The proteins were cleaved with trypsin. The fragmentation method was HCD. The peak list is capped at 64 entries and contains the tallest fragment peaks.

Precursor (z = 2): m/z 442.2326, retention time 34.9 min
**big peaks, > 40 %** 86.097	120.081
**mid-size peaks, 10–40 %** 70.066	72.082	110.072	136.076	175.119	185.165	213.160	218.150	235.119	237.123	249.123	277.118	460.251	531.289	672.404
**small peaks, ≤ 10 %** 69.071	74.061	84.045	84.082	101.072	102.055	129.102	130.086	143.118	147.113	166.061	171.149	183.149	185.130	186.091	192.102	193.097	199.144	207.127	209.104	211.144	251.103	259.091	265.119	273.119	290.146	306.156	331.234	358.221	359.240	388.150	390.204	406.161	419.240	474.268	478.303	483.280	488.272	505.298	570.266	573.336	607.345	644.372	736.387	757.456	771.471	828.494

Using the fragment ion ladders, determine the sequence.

Precursor record: m/z 442.2326 | charge 2+ | neutral mass 882.451 Da.

y series read C-terminus first; origin at water plus a proton (19.018):
y1 147.113: +128.095 = K
y2 218.150: +71.037 = A
y3 331.234: +113.084 = L/I
y4 478.303: +147.069 = F
y5 607.345: +129.042 = E
y6 736.387: +129.042 = E
From: last y ion; to: whole peptide (MH+); difference: 147.07 = F

We read the b series from the N-terminus, starting from a proton (1.007):
b2 277.118: +276.111 = possibly E + F
b3 406.161: +129.043 = E

The matched sequence, FEEFLAK, has a theoretical mass of 882.449 Da. Telling L from I takes more than these masses.

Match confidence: secure, 99%
Peak assignments: 84.045 is imm E-H2O | 84.082 is imm K-NH3 | 86.097 is imm L/I | 102.055 is imm E | 120.081 is imm F | 129.102 is y1-H2O | 130.086 is y1-NH3 | 147.113 is y1 | 185.130 is LA internal | 218.150 is y2 | 249.123 is a2 | 259.091 is EE internal | 277.118 is b2 | 331.234 is y3 | 388.150 is b3-H2O | 390.204 is EFL internal | 406.161 is b3 | 478.303 is y4 | 607.345 is y5 | 736.387 is y6
Another precursor seems to contribute: TYPHAIIAGIDR (3+, m/z 442.91): 175.119 is y1 | 265.119 is b2 | 290.146 is y2 | 460.251 is y4 | 531.289 is y5 | 570.266 is b5 | 644.372 is y6 | 757.456 is y7 | 828.494 is y8